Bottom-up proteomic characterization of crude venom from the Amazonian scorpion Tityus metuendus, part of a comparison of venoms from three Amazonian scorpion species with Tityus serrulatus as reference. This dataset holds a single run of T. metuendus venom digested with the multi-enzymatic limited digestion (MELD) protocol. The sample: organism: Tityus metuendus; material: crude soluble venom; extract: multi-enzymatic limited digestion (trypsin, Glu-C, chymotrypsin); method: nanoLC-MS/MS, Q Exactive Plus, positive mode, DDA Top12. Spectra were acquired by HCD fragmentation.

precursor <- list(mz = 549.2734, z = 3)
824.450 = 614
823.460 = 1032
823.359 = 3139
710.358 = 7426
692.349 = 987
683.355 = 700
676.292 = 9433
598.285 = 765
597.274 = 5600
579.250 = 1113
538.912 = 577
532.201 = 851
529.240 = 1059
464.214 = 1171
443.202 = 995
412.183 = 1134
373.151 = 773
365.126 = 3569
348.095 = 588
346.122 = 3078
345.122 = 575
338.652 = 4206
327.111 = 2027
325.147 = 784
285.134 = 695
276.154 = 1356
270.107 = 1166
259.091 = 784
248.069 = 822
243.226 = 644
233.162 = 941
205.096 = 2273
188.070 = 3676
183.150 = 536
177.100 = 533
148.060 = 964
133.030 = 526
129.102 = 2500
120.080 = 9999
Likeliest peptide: HFSAPGLIFPDGMKE - confident
Molecular formula: C76H112N18O21S
Precursor error: +0.8 ppm
Observed mass: 1644.798 Da
Fragment matches: 120.080 F immonium, 148.060 y1, 270.107 int PDG, 276.154 y2, 285.134 b2, 338.652 y6 2+, 412.183 y7 2+, 443.202 b4, 464.214 y4, 529.240 int PDGMK, 579.250 y5, 597.274 b6, 676.292 y6, 692.349 b7-H2O, 710.358 b7, 823.359 y7